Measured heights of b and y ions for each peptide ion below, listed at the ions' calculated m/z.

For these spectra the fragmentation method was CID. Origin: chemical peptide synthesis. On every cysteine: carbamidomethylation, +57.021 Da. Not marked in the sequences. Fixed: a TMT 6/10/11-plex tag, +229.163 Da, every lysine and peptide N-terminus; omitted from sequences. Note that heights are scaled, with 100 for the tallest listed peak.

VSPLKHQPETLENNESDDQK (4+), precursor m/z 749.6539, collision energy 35
• 376.276(18) "y1"
• 411.214(4) "y5++"
• 416.932(3) "b7+++"
• 449.283(1) "b8+++"
• 475.735(2) "y6++"
• 492.336(5) "b5++"
• 504.334(11) "y2"
• 532.757(1) "y7++"
• 560.866(9) "b6++"
• 563.675(4) "b11+++"
• 589.778(3) "y8++"
• 606.689(13) "b12+++"
• 619.361(12) "y3"
• 624.895(21) "b7++"
• 626.407(6) "b4"
• 644.703(10) "b13+++"
• 654.299(2) "y9++"
• 671.650(5) "y15+++"
• 673.421(3) "b8++"
• 682.718(11) "b14+++"
• 710.841(3) "y10++"
• 725.732(100) "b15+++"
• 734.388(24) "y4"
• 737.943(6) "b9++"
• 754.743(1) "b16+++"
• 790.736(1) "y16+++"
• 793.085(31) "b17+++"
• 821.420(23) "y5"
• 825.886(8) "y12++"
• 828.431(1) "y17+++"
• 831.427(27) "b18+++"
• 845.009(5) "b11++"
• 874.413(39) "y13++"
• 909.530(10) "b12++"
• 938.442(2) "y14++"
• 950.463(4) "y6"
• 966.551(8) "b13++"
• 1023.573(6) "b14++"
• 1064.506(1) "y7"
• 1088.094(10) "b15++"
• 1131.610(3) "b16++"
• 1178.549(2) "y8"
• 1189.124(2) "b17++"
• 1246.637(1) "b18++"
• 1345.836(2) "b8"

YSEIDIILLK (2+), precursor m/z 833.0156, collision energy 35
• 376.276(77) "y1"
• 393.234(29) "b1"
• 480.266(16) "b2"
• 489.360(76) "y2"
• 602.444(100) "y3"
• 609.308(84) "b3"
• 715.528(61) "y4"
• 722.392(48) "b4"
• 828.612(17) "y5"
• 837.419(73) "b5"
• 943.639(51) "y6"
• 950.503(77) "b6"
• 1056.723(40) "y7"
• 1063.587(76) "b7"
• 1176.671(69) "b8"
• 1185.766(15) "y8"
• 1272.798(49) "y9"
• 1289.755(38) "b9"

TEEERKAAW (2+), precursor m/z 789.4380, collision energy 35
• 331.218(4) "b1"
• 430.769(9) "y5++"
• 460.260(14) "b2"
• 495.290(16) "y6++"
• 559.811(13) "y7++"
• 589.303(29) "b3"
• 616.356(17) "b6++"
• 624.333(3) "y8++"
• 651.875(48) "b7++"
• 687.393(100) "b8++"
• 704.429(15) "y4"
• 718.346(28) "b4"
• 860.530(36) "y5"
• 874.447(9) "b5"
• 989.573(27) "y6"
• 1118.616(12) "y7"
• 1231.705(1) "b6"
• 1247.658(4) "y8"